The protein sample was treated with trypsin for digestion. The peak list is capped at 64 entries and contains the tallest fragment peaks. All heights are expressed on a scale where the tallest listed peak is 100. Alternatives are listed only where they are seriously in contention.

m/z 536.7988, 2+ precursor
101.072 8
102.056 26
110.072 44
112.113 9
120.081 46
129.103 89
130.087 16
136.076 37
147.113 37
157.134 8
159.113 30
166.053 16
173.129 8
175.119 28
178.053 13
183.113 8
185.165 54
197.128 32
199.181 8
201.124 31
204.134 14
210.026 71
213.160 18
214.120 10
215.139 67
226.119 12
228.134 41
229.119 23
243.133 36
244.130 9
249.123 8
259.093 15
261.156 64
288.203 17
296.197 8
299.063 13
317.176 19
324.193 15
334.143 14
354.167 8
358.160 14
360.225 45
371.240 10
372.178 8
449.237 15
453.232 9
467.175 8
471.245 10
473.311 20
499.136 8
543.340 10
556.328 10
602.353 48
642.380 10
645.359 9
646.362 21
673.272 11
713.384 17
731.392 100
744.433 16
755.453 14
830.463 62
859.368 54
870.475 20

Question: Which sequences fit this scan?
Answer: ELVEEIVNK
Estimated probability: 0.99

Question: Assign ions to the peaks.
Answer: 731.392 (y6), 129.103 (y1-H2O), 215.139 (a2), 261.156 (y2), 830.463 (y7), 602.353 (y5), 360.225 (y3), 147.113 (y1), 243.133 (b2), 102.056 (a1), 473.311 (y4), 130.087 (y1-NH3), 324.193 (b3-H2O), 358.160 (internal-VEE), 471.245 (b4), 244.130 (y2-NH3), 453.232 (b4-H2O), 372.178 (internal-EEI), 354.167 (internal-EEI-H2O)

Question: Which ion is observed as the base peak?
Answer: m/z 731.392: y6, the last 6 residues (EEIVNK), charge 1+.